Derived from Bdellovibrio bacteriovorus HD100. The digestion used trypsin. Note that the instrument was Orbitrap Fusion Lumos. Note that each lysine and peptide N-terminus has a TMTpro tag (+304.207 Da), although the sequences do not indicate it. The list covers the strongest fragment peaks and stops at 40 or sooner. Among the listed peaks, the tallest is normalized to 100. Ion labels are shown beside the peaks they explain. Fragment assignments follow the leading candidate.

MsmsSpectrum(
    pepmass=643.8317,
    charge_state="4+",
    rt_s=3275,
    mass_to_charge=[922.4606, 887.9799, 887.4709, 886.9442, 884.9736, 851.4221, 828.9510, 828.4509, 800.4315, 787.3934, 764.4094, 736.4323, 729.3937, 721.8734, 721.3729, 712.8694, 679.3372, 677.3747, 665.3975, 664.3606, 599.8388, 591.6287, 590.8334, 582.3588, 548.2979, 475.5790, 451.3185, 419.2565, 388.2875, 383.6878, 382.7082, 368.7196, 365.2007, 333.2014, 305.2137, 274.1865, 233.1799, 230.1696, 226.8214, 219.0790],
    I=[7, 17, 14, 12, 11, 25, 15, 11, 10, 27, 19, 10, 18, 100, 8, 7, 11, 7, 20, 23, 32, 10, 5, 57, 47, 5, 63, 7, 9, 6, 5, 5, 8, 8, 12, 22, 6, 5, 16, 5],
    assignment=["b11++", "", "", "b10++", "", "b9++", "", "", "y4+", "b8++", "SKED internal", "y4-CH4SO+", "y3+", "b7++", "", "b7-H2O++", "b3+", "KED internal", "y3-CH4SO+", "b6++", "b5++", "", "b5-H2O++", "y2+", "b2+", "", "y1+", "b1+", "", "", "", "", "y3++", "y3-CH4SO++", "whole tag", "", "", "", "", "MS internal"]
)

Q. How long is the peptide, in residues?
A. Length: 14 residues.

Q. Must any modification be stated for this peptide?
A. Reportable modification: yes; oxidation on M12.

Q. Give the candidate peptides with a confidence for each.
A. NEMSKEDMQAAM[+15.9949]MK
Assignment confidence: confident, 98%

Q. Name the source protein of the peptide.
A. Peptidyl-prolyl cis-trans isomerase (fkpA, Q6MK44), residues 69 to 82.